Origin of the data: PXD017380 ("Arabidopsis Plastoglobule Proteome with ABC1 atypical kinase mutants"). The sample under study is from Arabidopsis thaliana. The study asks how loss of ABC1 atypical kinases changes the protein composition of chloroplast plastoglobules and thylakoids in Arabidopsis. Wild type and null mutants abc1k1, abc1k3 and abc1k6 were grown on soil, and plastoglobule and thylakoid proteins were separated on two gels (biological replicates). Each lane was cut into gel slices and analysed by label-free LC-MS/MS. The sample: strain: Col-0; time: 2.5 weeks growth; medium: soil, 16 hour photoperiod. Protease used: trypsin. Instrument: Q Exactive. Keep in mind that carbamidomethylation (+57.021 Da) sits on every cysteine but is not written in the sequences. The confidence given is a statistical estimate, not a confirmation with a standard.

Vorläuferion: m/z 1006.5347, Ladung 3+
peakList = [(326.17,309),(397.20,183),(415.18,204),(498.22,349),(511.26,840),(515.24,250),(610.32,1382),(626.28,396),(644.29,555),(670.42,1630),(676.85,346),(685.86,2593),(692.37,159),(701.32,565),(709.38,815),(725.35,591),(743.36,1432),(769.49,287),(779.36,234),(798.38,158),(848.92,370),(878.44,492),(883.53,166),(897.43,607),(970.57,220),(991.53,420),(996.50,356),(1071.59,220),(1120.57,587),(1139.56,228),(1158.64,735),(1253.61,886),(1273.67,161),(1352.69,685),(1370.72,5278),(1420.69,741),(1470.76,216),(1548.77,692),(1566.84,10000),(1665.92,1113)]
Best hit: EVDATQVPVEANVVPVPDSTSNVPVVEVK
Conf.: 99%
Alternatives: none close
PTMs: none
Elemental formula: C132H217N33O47
Precursor error: +7.2 ppm
Share of listed intensity explained: 83%
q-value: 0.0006
Observed mass: 3016.582 Da
Peak assignments: y15 at 1566.84 | y13 at 1370.72 | y13(2+) at 685.86 | y6 at 670.42 | b7 at 743.36 | int PVEANV at 610.32 | y16 at 1665.92 | b12 at 1253.61 | int PVEAN at 511.26 | y11 at 1158.64 | b15 at 1548.77 | b13 at 1352.69 | b7-H2O at 725.35 | b6 at 644.29 | b6-H2O at 626.28 | b5-H2O at 498.22 | y13-H2O(2+) at 676.85 | y7 at 769.49 | b11 at 1139.56 | y10 at 1071.59 | y9 at 970.57 | b4 at 415.18 | y8 at 883.53 | y12 at 1273.67